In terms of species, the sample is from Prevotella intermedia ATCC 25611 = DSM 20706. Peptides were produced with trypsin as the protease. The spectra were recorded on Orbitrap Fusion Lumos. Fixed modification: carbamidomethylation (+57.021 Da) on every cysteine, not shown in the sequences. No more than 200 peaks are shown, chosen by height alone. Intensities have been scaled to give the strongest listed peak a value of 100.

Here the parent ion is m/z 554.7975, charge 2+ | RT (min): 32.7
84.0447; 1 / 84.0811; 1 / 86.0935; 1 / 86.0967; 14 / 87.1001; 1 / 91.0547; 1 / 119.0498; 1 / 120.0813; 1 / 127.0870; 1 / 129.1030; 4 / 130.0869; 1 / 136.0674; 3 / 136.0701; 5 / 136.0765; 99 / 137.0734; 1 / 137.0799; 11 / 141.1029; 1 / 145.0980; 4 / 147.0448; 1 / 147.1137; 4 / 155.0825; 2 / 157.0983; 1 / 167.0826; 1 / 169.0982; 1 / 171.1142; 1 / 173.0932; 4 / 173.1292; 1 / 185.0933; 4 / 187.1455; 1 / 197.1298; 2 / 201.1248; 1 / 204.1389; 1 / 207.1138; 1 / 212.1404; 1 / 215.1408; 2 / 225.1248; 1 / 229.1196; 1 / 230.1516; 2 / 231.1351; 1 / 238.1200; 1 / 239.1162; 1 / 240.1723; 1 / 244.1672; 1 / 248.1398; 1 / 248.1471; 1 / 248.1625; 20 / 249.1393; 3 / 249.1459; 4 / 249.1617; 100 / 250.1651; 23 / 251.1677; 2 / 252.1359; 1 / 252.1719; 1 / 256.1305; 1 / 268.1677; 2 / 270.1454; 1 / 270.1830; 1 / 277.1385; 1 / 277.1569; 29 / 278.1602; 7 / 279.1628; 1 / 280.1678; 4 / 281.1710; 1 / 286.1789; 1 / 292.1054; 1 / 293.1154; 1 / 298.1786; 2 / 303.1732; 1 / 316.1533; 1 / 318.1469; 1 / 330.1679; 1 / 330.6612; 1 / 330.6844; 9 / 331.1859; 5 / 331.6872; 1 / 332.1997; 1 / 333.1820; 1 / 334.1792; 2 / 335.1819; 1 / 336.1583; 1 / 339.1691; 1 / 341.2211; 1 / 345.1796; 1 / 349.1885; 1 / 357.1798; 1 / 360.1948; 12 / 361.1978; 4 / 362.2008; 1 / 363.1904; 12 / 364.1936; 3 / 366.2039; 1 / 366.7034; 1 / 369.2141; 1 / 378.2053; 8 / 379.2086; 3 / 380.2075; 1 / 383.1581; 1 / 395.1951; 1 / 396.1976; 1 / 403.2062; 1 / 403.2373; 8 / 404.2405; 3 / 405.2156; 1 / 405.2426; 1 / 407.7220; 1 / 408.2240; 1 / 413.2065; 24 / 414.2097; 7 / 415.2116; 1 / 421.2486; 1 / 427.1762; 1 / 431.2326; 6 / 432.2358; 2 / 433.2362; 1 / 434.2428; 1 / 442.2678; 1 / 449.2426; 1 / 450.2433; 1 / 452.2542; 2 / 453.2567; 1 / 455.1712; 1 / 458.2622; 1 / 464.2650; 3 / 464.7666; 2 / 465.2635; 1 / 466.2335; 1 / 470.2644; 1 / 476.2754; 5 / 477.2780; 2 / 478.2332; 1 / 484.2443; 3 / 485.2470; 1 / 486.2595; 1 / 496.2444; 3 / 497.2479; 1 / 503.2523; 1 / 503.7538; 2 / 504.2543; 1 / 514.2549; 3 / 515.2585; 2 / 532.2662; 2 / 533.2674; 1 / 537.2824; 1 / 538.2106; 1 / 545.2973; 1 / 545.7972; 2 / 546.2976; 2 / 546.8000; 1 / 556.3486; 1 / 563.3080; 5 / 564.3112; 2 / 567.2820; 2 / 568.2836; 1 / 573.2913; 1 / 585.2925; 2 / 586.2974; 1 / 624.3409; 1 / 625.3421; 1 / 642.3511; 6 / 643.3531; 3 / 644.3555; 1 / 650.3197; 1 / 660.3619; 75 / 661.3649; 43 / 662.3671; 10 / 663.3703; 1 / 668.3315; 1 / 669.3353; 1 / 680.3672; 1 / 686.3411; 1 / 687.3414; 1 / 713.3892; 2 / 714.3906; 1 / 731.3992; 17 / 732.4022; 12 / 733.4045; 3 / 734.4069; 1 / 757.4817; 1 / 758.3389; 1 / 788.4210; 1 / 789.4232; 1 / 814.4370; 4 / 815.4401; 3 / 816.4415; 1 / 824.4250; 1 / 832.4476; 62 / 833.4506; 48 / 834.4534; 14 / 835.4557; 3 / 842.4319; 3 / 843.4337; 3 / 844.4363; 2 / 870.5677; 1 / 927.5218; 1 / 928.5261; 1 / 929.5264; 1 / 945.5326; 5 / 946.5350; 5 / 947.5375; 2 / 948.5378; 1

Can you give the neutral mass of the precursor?
M = (m/z − 1.00728) × 2 = 1107.580 Da.

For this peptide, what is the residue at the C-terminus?
Residue: lysine (K).

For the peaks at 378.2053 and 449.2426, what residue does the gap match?
Taking the difference yields 71.0373, in agreement with alanine (A), residue mass 71.0371.

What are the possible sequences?
YLTAPSIDTK
Est. probability: 99%

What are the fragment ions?
249.1617 a(2), 136.0765 Imm-Y, 660.3619 y(6), 832.4476 y(8), 833.4506 y(8) M+1, 661.3649 y(6) M+1, 277.1569 b(2), 413.2065 internal PSID, 250.1651 a(2) M+1, 248.1625 y(2), 731.3992 y(7), 86.0967 Imm-L/I, 834.4534 y(8) M+2, 363.1904 y(3), 732.4022 y(7) M+1, 360.1948 b(3)-H2O, 137.0799 Imm-Y M+1, 662.3671 y(6) M+2, 330.6844 y(6)^2+, 378.2053 b(3), 278.1602 b(2) M+1, 414.2097 internal PSID M+1, 642.3511 y(6)-H2O, 431.2326 b(4)-H2O, 563.3080 y(5), 331.1859 y(6)^2+ M+1, 476.2754 y(4), 945.5326 y(9), 946.5350 y(9) M+1, 129.1030 y(1)-H2O, 185.0933 internal PS, 361.1978 b(3)-H2O M+1, 145.0980 internal TA-CO, 147.1137 y(1), 173.0932 internal TA, 280.1678 internal PSI-H2O, 814.4370 y(8)-H2O, 733.4045 y(7) M+2, 843.4337 b(8)-H2O, 514.2549 internal PSIDT, 643.3531 y(6)-H2O M+1, 815.4401 y(8)-H2O M+1, 364.1936 y(3) M+1, 464.2650 y(9)-H2O^2+, 379.2086 b(3) M+1, 835.4557 y(8) M+3, 432.2358 b(4)-H2O M+1, 215.1408 internal LT, 230.1516 y(2)-H2O, 564.3112 y(5) M+1, 268.1677 internal LTA-H2O, 546.2976 b(5), 713.3892 y(7)-H2O, 545.7972 prec-H2O^2+, 464.7666 y(9)-H2O^2+ M+1, 155.0825 internal TA-H2O, 251.1677 a(2) M+2, 298.1786 internal PSI, 477.2780 y(4) M+1, 197.1298 internal LT-H2O, 947.5375 y(9) M+2, 844.4363 b(8)-H2O M+1, 515.2585 internal PSIDT M+1, 167.0826 internal PS-H2O, 345.1796 y(3)-H2O, 84.0811 Imm-K-NH3, 663.3703 y(6) M+3, 415.2116 internal PSID M+2, 331.6872 y(6)^2+ M+2, 545.2973 y(5)-H2O, 714.3906 y(7)-H2O M+1, 407.7220 y(8)-H2O^2+, 130.0869 y(1)-NH3, 87.1001 Imm-L/I M+1, 927.5218 y(9)-H2O, 187.1455 internal LT-CO, 408.2240 y(8)-H2O^2+ M+1, 279.1628 b(2) M+2, 357.1798 internal TAPS, 281.1710 internal PSI-H2O M+1, 449.2426 b(4), 644.3555 y(6)-H2O M+2, 157.0983 internal PS-CO, 252.1359 internal TAP-H2O, 816.4415 y(8)-H2O M+2, 286.1789 internal LTA, 366.2039 y(7)^2+, 169.0982 internal AP, 141.1029 internal AP-CO, 362.2008 b(3)-H2O M+2, 256.1305 internal APS, 173.1292 internal SI-CO, 229.1196 internal ID, 316.1533 internal SID, 458.2622 y(4)-H2O, 421.2486 a(4), 433.2362 b(4)-H2O M+2, 948.5378 y(9) M+3, 238.1200 internal APS-H2O, 366.7034 y(7)^2+ M+1, 450.2433 b(4) M+1, 252.1719 a(2) M+3, 369.2141 internal APSI, 270.1454 internal TAP, 330.1679 internal IDT, 201.1248 internal SI, 734.4069 y(7) M+3, 231.1351 y(2)-NH3

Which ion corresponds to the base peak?
Identity of m/z 249.1617: a(2) - the first 2 residues (YL), charge 1+, minus CO.

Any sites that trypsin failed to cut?
No missed sites.

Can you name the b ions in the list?
b2, b3, b4 and b5.